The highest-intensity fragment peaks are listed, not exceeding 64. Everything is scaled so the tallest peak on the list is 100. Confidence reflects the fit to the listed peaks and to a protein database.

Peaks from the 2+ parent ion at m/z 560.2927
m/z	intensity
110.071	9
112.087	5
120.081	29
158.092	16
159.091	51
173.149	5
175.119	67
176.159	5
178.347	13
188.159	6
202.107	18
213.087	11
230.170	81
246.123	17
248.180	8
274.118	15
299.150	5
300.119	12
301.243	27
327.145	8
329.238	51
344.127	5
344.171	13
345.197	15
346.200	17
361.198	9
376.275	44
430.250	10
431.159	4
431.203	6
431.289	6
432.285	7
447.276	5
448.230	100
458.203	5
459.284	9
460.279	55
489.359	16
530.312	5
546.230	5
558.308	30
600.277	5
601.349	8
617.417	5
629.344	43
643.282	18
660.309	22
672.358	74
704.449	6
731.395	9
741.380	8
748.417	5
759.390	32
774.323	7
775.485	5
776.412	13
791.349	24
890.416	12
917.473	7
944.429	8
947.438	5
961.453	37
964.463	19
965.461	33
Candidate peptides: {"[TMT6plex]-VMPDSWR": "very high"}
Formula: C47[13C]4H79N12[15N]O13S; Calculated mass: 1118.5746 Da; Bonds covered: 5 of 6; Order taken from the database: P3-D4
Assignments: 448.230 y3+; 230.170 cleaved tag; 672.358 b4+; 175.119 y1+; 460.279 b2+; 159.091 immonium W; 329.238 b1+; 759.390 b5+; 301.243 a1+; 791.349 y6+; 660.309 y5+; 643.282 y5-NH3+; 246.123 int(SW-CO); 158.092 y1-NH3+; 274.118 int(SW); 344.171 y2-NH3+; 300.119 int(PDS); 213.087 int(PD); 361.198 y2+; 731.395 a5+; 741.380 b5-H2O+; 774.323 y6-NH3+; 432.285 a2+; 431.203 y3-NH3+; 344.127 int(MPD); 546.230 y4-NH3+; 112.087 immonium R-NH3; 431.159 int(MPDS)

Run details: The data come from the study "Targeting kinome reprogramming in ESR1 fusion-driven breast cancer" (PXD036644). The study covers Homo sapiens and Mus musculus. Sample conditions: material: patient-derived xenograft tumor; clinical group: ER-positive breast cancer; fraction: 04. Cleaved with trypsin. Instrument and fragmentation method: LTQ Orbitrap, HCD.